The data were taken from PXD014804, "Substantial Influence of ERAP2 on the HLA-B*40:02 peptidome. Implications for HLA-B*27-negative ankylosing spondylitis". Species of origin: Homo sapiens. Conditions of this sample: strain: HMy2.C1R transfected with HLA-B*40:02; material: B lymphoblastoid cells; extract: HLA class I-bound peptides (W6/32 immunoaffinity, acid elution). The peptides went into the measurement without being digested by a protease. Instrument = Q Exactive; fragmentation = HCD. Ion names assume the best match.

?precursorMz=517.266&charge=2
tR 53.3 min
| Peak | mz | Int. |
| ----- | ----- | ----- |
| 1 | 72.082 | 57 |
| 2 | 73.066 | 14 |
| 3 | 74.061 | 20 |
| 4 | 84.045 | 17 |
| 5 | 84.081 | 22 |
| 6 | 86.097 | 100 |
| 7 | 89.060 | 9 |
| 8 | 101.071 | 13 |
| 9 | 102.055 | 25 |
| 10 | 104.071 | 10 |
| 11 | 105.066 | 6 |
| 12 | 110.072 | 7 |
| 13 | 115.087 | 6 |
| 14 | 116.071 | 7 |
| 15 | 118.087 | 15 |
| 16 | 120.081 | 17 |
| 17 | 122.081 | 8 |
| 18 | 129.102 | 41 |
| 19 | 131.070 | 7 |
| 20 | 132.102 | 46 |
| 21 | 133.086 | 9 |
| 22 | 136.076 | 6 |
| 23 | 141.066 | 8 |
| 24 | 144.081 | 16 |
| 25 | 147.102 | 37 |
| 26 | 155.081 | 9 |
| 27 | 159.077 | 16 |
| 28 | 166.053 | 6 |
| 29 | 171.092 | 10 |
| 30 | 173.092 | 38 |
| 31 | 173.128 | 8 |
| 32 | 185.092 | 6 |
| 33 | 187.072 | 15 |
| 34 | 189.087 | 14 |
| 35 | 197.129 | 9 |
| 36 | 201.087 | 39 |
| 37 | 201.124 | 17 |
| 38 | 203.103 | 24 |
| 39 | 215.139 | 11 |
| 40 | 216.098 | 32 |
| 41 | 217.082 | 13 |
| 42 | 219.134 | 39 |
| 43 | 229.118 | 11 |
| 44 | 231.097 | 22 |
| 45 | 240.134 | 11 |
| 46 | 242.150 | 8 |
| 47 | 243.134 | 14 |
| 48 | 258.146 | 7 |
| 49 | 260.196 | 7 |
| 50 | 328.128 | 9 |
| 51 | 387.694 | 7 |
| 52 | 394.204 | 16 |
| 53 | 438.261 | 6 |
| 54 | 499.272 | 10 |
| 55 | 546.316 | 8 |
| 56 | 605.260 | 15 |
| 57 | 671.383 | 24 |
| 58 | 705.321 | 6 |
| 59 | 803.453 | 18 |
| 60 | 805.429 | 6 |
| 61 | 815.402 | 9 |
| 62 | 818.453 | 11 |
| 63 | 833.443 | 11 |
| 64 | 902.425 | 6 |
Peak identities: {"86.10": "imm. L/I", "132.10": "y1", "219.13": "y2", "201.09": "b2", "173.09": "a2", "102.06": "imm. E", "84.08": "imm. K-NH3", "201.12": "y2-H2O", "84.05": "imm. E-H2O", "605.26": "b5", "833.44": "y7", "815.40": "b7", "902.43": "b8"}
Leading candidate: AEEKM[Oxidation]PLSL
ID confidence: 99%
Also possible: none found
Modifications: oxidation on M5
Calculated monoisotopic mass: 1032.5161 Da
Intensity explained: 36%
From protein: Rho family-interacting cell polarization regulator 2 (RIPOR2, Q9Y4F9)
Species: Homo sapiens